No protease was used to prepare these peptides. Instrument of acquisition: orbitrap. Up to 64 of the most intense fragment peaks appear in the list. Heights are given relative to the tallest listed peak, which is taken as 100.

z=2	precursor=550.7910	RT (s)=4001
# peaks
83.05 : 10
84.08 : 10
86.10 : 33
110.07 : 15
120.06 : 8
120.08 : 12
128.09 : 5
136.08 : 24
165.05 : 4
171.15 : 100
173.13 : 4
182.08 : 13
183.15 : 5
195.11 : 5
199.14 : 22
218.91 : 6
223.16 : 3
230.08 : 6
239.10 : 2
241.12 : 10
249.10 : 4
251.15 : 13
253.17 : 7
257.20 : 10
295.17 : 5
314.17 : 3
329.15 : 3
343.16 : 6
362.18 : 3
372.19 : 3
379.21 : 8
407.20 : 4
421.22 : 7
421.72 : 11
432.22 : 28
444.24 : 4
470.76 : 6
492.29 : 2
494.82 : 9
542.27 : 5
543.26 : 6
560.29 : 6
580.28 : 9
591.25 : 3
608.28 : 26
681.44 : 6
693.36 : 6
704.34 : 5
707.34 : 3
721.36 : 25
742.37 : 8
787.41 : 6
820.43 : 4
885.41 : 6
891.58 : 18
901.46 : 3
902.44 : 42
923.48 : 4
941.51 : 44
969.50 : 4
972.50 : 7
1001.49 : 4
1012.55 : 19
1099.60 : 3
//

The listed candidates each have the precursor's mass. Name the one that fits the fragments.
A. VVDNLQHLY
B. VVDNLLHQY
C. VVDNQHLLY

Candidate A: VVDNLQHLY. b and y ions with a match: 9 for A, 7 for B and 7 for C.

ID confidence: 0.99
Peak identities: 86.10 = Imm-L/I, 110.07 = Imm-H, 136.08 = Imm-Y, 171.15 = a2, 182.08 = y1, 199.14 = b2, 223.16 = internal HL-28, 230.08 = internal DN, 251.15 = internal HL, 295.17 = y2, 314.17 = b3, 329.15 = internal VDN, 343.16 = internal DNL, 379.21 = internal LQH, 432.22 = y3, 542.27 = precursor-17^2+, 543.26 = y4-17, 560.29 = y4, 787.41 = y6, 885.41 = y7-17, 902.44 = y7, 1001.49 = y8